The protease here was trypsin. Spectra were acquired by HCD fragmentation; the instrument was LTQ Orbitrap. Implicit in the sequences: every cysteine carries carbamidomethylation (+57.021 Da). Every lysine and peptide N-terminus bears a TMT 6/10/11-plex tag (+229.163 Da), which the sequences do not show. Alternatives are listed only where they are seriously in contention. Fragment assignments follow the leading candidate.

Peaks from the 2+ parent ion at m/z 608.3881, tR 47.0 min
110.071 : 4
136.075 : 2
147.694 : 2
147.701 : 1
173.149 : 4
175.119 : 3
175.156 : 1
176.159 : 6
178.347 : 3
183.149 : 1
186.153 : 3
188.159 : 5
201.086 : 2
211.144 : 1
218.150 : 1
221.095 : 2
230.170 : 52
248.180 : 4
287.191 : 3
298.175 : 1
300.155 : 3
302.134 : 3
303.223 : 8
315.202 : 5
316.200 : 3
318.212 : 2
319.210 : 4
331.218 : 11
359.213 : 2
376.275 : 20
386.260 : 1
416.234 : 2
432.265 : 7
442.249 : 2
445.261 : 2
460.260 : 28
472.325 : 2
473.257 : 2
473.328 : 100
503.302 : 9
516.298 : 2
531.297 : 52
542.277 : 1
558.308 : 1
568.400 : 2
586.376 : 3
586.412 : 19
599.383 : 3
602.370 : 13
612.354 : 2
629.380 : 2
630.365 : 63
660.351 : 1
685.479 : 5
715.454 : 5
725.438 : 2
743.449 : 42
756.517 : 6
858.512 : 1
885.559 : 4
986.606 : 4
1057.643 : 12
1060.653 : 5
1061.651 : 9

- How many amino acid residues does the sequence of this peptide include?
  It has 7 residues.

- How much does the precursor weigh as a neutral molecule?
  1214.762 Da [(m/z − 1.00728) × 2].

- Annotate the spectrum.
  183.149 LP-CO internal, 201.086 EA internal, 211.144 LP internal, 230.170 intact tag, 300.155 EAV internal, 303.223 a1, 331.218 b1, 376.275 y1, 432.265 a2, 442.249 b2-H2O, 460.260 b2, 473.328 y2, 503.302 a3, 531.297 b3, 568.400 y3-H2O, 586.412 y3, 599.383 p-H2O 2+, 602.370 a4, 612.354 b4-H2O, 630.365 b4, 685.479 y4, 715.454 a5, 725.438 b5-H2O, 743.449 b5, 756.517 y5, 885.559 y6

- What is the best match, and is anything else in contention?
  {"TEAVLPK": 0.99}

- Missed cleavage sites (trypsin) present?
  Missed cleavages: none.

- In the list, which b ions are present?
  b1, b2, b3, b4 and b5.